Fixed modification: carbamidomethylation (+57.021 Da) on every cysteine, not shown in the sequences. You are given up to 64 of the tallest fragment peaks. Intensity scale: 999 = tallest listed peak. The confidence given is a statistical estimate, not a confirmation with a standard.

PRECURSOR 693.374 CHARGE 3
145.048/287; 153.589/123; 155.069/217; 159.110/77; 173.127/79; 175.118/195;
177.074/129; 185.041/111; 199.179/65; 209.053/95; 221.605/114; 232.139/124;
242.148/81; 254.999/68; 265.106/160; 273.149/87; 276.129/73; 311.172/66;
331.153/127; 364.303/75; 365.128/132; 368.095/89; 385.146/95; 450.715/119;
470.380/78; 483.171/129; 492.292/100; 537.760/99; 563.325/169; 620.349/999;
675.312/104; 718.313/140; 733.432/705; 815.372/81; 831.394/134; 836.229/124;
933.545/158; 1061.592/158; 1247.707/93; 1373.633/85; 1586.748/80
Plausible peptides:
1. TSQMQAAISVGASILGAFLGR (99%)
Modifications: none; Formula: C90H152N26O28S; Bond coverage: 10 of 20; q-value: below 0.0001; Source protein: ATP-binding protein (NITMOv2_0506, A0A0K2G8N2); Location: 708-728; Order not fixed by the main ion series: T1-A7, S9-V10, G11-A12, S13-I14, F18-L19
Fragment assignments:
175.12,y1
232.14,y2
242.15,internal LGA
492.29,y4
563.33,y5
620.35,y6
718.31,b7
733.43,y7
831.39,b8
933.55,y9
1061.59,y11
1247.71,y13

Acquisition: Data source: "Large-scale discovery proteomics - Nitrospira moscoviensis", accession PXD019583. Source species: Nitrospira moscoviensis. Conditions of this sample: run type: fraction series; strain: M-1; genome: NZ_CP011801.1; material: cells; medium: NOB mineral salts medium with nitrite; setting: membrane bioreactor, steady state; extract: soluble protein fraction, high pH reversed-phase fractionated; fraction: high pH fraction 8. Enzyme used for proteolysis: trypsin. Instrument for these spectra: Q Exactive.